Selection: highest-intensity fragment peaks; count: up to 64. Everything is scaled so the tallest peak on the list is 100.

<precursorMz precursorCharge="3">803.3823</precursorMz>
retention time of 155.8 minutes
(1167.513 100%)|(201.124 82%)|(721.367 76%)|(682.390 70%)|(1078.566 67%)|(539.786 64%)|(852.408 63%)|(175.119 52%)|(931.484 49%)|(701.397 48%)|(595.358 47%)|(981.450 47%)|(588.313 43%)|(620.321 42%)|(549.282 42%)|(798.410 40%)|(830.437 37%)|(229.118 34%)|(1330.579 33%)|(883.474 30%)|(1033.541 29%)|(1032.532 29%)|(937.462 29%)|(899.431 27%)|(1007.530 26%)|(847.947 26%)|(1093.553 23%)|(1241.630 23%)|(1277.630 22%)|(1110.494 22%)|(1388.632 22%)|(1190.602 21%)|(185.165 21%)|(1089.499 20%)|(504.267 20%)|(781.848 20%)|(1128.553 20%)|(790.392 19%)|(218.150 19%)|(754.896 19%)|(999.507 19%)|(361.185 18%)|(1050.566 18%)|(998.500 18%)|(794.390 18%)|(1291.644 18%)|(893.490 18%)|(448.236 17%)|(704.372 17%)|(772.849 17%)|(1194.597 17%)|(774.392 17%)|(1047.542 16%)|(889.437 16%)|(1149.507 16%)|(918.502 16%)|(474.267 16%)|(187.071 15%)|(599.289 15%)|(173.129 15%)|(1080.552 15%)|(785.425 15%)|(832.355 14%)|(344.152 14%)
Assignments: 173.13 -> int IS-CO, 175.12 -> y1, 187.07 -> int GE, 201.12 -> int IS, 229.12 -> int D[Methyl]V, 361.19 -> y6 2+, 448.24 -> y3, 504.27 -> b10 2+, 539.79 -> b11 2+, 549.28 -> y4, 595.36 -> b5, 620.32 -> y5, 682.39 -> b6, 721.37 -> y6, 852.41 -> y7, 893.49 -> b9, 981.45 -> y8, 1007.53 -> b10, 1050.57 -> a11, 1078.57 -> b11, 1110.49 -> y9, 1149.51 -> y10-H2O, 1167.51 -> y10, 1241.63 -> b12, 1330.58 -> y11
Assignment: RPD[Methyl]VISPGGNAYGEEMTATC[Carbamidomethyl]LR
Match probability: 0.60
Other possibilities: R[Methyl]PDVISPGGNAYGEEMTATC[Carbamidomethyl]LR, 0.30
The site of the modification is ambiguous.

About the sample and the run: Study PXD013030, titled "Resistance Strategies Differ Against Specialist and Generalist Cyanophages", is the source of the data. Sample details: organism: Synechococcus; treatment: cyanophage infection. The proteins underwent trypsin digestion. The mass spectrometer used was Q Exactive, with HCD as the fragmentation method.